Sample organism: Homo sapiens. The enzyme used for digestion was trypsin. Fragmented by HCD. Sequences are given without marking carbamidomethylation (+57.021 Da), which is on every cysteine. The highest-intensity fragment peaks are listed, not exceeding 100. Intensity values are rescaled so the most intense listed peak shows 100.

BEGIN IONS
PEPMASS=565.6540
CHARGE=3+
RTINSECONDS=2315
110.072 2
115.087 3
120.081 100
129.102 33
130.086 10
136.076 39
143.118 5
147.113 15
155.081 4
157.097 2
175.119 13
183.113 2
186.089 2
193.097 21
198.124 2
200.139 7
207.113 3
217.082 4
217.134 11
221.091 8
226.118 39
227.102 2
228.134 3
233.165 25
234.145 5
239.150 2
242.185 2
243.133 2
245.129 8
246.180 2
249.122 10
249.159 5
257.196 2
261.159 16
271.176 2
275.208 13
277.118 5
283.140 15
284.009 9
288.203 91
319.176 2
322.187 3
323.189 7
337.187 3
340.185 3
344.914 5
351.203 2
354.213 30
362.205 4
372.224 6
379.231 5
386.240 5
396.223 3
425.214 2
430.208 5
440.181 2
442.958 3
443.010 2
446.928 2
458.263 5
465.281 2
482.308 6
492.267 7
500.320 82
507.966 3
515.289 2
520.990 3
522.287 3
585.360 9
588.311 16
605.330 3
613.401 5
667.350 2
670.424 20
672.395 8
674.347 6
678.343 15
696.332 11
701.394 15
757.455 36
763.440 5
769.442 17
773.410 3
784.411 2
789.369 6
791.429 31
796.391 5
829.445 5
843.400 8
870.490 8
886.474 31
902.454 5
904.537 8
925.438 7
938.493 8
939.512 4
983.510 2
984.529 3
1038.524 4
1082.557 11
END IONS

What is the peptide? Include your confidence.
YGLKSELFSGLPQKK
Estimated probability: 99%

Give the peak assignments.
| m/z | ion |
|---|---|
| 147.113 | y1 |
| 275.208 | y2 |
| 500.320 | y4 |
| 613.401 | y5 |
| 670.424 | y6 |
| 757.455 | y7 |
| 379.231 | y7²⁺ |
| 904.537 | y8 |
| 221.091 | b2 |
| 678.343 | b6 |
| 791.429 | b7 |
| 396.223 | b7²⁺ |
| 938.493 | b8 |
| 1082.557 | b10 |
| 129.102 | y1-H2O |
| 130.086 | y1-NH3 |
| 257.196 | y2-H2O |
| 386.240 | y3-NH3 |
| 482.308 | y4-H2O |
| 672.395 | y12-H2O²⁺ |
| 773.410 | b7-H2O |
| 193.097 | a2 |
| 198.124 | internal PQ-CO |
| 217.082 | internal SE |
| 226.118 | internal PQ |
| 233.165 | internal LF-CO |
| 242.185 | internal LK |
| 243.133 | internal EL |
| 261.159 | internal LF |
| 354.213 | internal PQK |
| 458.263 | internal LKSE |
| 120.081 | imm. F |
| 136.076 | imm. Y |

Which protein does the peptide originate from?
Probable arginine--tRNA ligase, mitochondrial (RARS2, Q5T160), residues 112 to 126.

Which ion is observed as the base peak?
For m/z 120.081, the assignment is imm. F: the immonium ion of phenylalanine.

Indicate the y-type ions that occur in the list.
y1, y2, y4, y5, y6, y7 and y8.